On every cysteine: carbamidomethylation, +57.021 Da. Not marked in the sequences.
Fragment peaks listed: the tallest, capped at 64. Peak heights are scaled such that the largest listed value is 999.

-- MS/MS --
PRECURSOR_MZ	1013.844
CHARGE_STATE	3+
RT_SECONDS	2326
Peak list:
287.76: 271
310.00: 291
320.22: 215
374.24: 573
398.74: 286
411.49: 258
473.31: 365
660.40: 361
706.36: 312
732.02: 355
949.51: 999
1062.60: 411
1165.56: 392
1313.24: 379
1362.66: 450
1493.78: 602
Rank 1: NNHFSM[+15.9949]GLFGGIALAGTSWLNSQFVNLK - 60% / something unlisted - 40%
Identified fragments: 374.24 is y(3), 473.31 is y(4), 949.51 is y(8), 1062.60 is y(9), 1493.78 is y(13)

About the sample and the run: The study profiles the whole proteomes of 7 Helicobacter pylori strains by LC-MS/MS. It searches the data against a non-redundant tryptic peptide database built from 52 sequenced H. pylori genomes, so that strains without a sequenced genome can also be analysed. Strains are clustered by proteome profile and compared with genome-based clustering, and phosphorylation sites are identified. Recorded for this sample: organism: Helicobacter pylori. Proteolytic enzyme: trypsin.